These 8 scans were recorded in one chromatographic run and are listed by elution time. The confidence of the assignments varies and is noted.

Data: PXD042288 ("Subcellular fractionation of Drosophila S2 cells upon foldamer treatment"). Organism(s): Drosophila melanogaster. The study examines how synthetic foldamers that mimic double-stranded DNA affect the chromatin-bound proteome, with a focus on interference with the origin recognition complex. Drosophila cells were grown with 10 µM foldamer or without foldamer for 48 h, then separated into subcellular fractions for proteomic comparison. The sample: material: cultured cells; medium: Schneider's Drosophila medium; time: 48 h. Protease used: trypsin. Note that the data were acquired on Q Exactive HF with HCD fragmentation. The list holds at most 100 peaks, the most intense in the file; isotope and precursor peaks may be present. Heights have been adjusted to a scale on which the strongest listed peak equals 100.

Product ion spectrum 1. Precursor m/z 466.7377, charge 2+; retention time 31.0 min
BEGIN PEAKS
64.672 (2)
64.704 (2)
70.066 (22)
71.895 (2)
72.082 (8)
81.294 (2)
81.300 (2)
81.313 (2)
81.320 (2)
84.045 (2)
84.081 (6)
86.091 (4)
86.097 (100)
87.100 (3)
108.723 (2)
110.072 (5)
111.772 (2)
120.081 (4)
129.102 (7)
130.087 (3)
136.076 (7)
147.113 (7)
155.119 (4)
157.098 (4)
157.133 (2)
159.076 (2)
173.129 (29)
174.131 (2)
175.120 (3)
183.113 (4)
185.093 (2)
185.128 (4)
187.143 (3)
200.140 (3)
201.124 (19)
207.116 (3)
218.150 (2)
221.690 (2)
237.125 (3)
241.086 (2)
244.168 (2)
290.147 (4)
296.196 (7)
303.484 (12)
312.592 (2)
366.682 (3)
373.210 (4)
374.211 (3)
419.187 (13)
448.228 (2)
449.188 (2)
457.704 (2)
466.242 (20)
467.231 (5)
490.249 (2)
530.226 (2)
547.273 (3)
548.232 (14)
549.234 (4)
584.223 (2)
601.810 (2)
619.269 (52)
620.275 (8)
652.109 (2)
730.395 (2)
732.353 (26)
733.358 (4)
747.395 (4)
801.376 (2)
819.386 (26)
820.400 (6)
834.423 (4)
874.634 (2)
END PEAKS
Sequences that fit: {"LSIAEERD": 0.99}
Modifications: none
Molecular formula: C38H65N11O16
Mass error: -0.2 ppm
Share of listed intensity explained: 62%
Protein: Small ribosomal subunit protein eS4 (RpS4, P41042)
Position in protein: 246-253
Taxon: Drosophila melanogaster
Specificity: one end was not made by the enzyme
Residues whose order the peaks leave open: R7-D8
Peaks accounted for: 290.15 y2, 419.19 y3, 548.23 y4, 619.27 y5, 732.35 y6, 366.68 y6(2+), 819.39 y7, 201.12 b2, 530.23 y4-H2O, 801.38 y7-H2O, 183.11 b2-H2O, 296.20 b3-H2O, 173.13 a2, 157.13 internal-IA-CO, 185.13 internal-IA, 84.05 Imm-E-H2O, 86.10 Imm-L/I, 87.10 Imm-L/I 13C, 174.13 a2 13C, 549.23 y4 13C, 620.28 y5 13C, 733.36 y6 13C

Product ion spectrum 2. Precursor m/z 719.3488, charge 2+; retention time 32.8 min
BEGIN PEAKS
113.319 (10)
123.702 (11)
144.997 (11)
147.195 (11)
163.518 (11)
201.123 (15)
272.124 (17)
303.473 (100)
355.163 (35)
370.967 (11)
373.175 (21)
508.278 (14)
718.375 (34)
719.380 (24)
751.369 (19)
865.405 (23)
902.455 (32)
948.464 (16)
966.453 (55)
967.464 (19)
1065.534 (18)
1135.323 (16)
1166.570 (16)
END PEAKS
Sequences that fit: {"GDVTVTNDGATIM(+15.99)K": 0.90}
Modifications: oxidation on M13
Molecular formula: C58H100N16O24S
Mass error: +0.9 ppm
Share of listed intensity explained: 53%
Specificity: one end was not made by the enzyme
Residues whose order the peaks leave open: G1-V3, D8-A10, T11-K14
Peaks accounted for: 508.28 y4, 751.37 y7, 865.41 y8, 966.45 y9, 1065.53 y10, 1166.57 y11, 272.12 b3, 373.18 b4, 902.46 y9-CH4SO, 355.16 b4-H2O, 201.12 internal-VT, 967.46 y9 13C

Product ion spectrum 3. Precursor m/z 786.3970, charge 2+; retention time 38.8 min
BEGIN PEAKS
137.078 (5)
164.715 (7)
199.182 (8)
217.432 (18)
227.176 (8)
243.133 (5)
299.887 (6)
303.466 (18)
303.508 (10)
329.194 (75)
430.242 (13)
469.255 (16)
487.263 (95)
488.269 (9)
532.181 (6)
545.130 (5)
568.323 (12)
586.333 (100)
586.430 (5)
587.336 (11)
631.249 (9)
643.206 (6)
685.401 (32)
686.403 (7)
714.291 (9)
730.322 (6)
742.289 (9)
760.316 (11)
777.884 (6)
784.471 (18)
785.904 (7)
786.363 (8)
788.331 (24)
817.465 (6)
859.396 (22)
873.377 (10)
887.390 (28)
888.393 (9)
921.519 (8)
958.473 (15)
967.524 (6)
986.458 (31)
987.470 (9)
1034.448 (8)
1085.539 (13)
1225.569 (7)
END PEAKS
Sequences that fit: {"ILESGC[+47.9847]HVVVGTPGR": 0.35, "something unlisted": 0.65}
Peaks accounted for: 329.19 y3, 430.24 y4, 487.26 y5, 586.33 y6, 685.40 y7, 784.47 y8, 227.18 b2, 788.33 b7, 887.39 b8, 986.46 b9, 1085.54 b10, 469.26 y5-H2O, 568.32 y6-H2O, 199.18 a2, 859.40 a8, 958.47 a9, 777.88 parent-NH3(2+), 243.13 internal-LE, 488.27 y5 13C, 587.34 y6 13C, 686.40 y7 13C, 888.39 b8 13C, 987.47 b9 13C

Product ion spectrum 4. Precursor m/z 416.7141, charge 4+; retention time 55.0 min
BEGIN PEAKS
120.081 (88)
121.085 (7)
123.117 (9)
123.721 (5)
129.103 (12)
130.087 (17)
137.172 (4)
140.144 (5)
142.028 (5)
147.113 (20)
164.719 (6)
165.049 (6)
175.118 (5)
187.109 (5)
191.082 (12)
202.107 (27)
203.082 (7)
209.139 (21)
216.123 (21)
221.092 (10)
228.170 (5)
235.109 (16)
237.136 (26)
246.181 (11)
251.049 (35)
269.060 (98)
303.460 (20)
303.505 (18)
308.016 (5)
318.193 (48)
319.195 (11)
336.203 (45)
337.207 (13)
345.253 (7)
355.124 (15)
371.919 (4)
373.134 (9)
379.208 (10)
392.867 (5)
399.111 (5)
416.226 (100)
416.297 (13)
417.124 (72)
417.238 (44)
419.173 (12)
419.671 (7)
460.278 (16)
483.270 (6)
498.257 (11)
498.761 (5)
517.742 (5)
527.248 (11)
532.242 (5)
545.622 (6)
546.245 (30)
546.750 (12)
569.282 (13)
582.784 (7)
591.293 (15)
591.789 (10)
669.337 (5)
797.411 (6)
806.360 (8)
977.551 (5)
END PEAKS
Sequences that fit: {"HVVFGEVVEGLDVVK + a calcium ion in place of two protons (+37.947 Da) (site open)": 0.90}
Peaks accounted for: 147.11 y1, 246.18 y2, 345.25 y3, 460.28 y4, 498.26 y9(2+), 591.29 y11(2+), 237.14 b2, 336.20 b3, 483.27 b4, 669.34 b6, 517.74 b9(2+), 546.25 b10(2+), 129.10 y1-H2O, 130.09 y1-NH3, 228.17 y2-H2O, 582.78 y11-NH3(2+), 318.19 b3-H2O, 209.14 a2, 120.08 Imm-F, 121.09 Imm-F 13C, 319.20 b3-H2O 13C, 337.21 b3 13C, 498.76 y9(2+) 13C, 546.75 b10(2+) 13C

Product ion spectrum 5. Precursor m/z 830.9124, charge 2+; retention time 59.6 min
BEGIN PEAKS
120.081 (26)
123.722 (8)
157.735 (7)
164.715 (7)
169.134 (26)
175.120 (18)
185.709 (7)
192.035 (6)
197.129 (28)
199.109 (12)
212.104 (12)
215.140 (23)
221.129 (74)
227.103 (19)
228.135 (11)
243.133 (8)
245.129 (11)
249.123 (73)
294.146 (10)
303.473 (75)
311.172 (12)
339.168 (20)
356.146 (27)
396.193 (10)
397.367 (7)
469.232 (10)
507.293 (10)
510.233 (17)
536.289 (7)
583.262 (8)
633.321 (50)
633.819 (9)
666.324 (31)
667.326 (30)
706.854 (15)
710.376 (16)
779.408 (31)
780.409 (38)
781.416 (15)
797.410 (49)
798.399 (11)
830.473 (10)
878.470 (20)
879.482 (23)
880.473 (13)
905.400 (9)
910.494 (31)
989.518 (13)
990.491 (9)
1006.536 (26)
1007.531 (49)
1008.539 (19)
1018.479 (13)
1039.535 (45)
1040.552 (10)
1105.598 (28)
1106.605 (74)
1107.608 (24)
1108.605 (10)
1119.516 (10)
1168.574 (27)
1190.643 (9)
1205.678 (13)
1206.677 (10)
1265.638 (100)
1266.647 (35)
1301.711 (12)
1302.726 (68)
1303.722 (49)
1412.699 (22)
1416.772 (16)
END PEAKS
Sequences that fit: {"TFFPEEISSM(+31.99)VLTK": 0.85, "something unlisted": 0.15}
Modifications: dioxidation on M10
Molecular formula: C75H117N15O25S
Mass error: +2.2 ppm
Share of listed intensity explained: 39%
Protein: Heat shock 70 kDa protein cognate 4 (Hsc70-4, P11147)
Position in protein: 113-126
Taxon: Drosophila melanogaster
Residues whose order the peaks leave open: T1-F2, S9-K14
Peaks accounted for: 710.38 y6, 797.41 y7, 910.49 y8, 1039.54 y9, 1168.57 y10, 1265.64 y11, 633.32 y11(2+), 1412.70 y12, 706.85 y12(2+), 249.12 b2, 396.19 b3, 779.41 y7-H2O, 221.13 a2, 356.15 internal-PEE, 469.23 internal-PEEI, 120.08 Imm-F, 633.82 y11(2+) 13C, 1266.65 y11 13C

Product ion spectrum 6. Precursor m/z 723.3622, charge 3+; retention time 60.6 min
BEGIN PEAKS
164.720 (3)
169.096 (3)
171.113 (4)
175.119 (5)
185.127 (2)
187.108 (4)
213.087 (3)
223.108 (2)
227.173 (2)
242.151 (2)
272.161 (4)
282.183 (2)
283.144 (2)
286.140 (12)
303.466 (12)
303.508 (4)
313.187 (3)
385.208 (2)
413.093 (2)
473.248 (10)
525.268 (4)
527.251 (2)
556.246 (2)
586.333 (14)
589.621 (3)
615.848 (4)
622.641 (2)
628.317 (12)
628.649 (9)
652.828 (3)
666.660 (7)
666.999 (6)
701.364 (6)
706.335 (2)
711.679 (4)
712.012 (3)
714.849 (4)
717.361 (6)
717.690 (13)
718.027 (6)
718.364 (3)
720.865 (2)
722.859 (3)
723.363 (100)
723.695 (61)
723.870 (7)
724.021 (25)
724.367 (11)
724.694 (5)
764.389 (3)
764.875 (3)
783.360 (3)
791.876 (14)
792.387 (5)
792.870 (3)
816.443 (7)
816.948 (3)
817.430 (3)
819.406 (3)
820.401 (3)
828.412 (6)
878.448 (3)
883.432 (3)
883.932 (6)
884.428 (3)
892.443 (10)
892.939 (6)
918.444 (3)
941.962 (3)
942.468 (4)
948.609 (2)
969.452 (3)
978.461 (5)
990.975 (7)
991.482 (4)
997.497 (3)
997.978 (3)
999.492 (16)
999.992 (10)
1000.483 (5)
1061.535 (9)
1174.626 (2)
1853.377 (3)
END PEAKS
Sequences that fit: unassigned

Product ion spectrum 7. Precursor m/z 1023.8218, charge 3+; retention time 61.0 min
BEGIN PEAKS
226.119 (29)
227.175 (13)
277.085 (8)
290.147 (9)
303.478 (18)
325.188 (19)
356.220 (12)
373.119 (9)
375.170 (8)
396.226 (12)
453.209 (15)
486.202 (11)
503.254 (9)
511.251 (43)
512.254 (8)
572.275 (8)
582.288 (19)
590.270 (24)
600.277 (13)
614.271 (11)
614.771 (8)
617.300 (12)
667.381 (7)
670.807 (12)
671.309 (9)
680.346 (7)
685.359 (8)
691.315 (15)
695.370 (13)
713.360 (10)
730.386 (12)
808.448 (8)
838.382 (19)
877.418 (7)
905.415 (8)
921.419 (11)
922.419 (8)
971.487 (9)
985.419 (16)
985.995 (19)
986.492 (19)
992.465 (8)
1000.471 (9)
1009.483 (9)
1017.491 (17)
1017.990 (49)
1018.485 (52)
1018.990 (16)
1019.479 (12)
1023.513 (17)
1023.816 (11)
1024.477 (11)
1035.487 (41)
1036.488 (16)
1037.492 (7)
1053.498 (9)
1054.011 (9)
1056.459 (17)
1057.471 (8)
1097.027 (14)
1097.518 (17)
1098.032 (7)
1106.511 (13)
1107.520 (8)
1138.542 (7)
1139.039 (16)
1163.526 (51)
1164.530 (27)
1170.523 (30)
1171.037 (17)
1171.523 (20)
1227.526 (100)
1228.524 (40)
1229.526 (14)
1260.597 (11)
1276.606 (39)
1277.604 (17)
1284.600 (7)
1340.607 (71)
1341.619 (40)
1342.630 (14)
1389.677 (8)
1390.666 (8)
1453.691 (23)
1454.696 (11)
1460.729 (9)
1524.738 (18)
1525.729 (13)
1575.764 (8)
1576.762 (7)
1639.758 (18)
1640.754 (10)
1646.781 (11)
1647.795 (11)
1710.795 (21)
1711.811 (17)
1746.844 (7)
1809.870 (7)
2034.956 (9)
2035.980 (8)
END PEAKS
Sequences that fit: {"LLEMNLM(+31.99)SAPQVADAILGNAM(+15.99)FTHYDR": 0.55, "LLEM(+31.99)NLMSAPQVADAILGNAM(+15.99)FTHYDR": 0.30}
Too few site-determining ions to place the modification firmly.
Protein: Clathrin heavy chain (Chc, P29742)
Position in protein: 585-611
Taxon: Drosophila melanogaster
Peaks accounted for under the best match: 290.15 y2, 453.21 y3, 590.27 y4, 691.32 y5, 838.38 y6, 985.42 y7, 1056.46 y8, 1227.53 y10, 614.27 y10(2+), 1340.61 y11, 670.81 y11(2+), 1453.69 y12, 1524.74 y13, 1639.76 y14, 1710.80 y15, 1809.87 y16, 2034.96 y18, 1017.99 y18(2+), 1053.50 y19(2+), 1097.03 y20(2+), 905.42 y24(3+), 227.18 b2, 356.22 b3, 877.42 b7, 1035.49 b9, 1260.60 b11, 921.42 y7-CH4SO, 992.47 y8-CH4SO, 1106.51 y9-CH4SO, 1163.53 y10-CH4SO, 1276.61 y11-CH4SO, 1460.73 y13-CH4SO, 1575.76 y14-CH4SO, 986.00 y18-CH4SO(2+), 1009.48 y18-NH3(2+), 1017.49 b9-H2O, 1023.82 parent(3+), 226.12 internal-PQ, 325.19 internal-PQV, 396.23 internal-APQV, 511.25 internal-PQVAD, 582.29 internal-PQVADA, 512.25 internal-PQVAD 13C, 614.77 y10(2+) 13C, 671.31 y11(2+) 13C, 922.42 y7-CH4SO 13C, 986.49 y18-CH4SO(2+) 13C, 1018.49 y18(2+) 13C, 1018.99 y18(2+) 13C2, 1036.49 b9 13C, 1037.49 b9 13C2, 1057.47 y8 13C, 1107.52 y9-CH4SO 13C, 1164.53 y10-CH4SO 13C, 1228.52 y10 13C, 1229.53 y10 13C2, 1277.60 y11-CH4SO 13C, 1341.62 y11 13C, 1342.63 y11 13C2, 1454.70 y12 13C, 1525.73 y13 13C, 1576.76 y14-CH4SO 13C, 1640.75 y14 13C, 1711.81 y15 13C

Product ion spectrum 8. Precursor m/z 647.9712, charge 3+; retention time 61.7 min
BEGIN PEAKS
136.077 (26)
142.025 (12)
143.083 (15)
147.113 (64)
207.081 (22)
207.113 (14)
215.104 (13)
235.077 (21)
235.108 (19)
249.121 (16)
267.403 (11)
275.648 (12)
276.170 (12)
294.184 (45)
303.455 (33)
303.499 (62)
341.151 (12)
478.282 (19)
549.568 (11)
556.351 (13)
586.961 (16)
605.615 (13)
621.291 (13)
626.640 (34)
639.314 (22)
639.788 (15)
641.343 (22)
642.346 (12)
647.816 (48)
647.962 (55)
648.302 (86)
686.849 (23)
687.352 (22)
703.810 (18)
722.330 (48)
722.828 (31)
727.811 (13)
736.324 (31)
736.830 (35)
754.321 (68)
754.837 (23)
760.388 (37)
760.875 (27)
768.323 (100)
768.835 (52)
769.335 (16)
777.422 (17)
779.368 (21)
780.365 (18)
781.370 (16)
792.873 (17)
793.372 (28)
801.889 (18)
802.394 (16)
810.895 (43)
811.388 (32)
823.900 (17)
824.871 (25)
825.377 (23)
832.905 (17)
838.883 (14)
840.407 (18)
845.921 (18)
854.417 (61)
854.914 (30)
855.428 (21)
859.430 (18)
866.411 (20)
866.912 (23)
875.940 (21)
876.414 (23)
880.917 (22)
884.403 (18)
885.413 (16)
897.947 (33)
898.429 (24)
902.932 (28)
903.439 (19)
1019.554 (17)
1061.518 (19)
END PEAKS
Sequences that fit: unidentified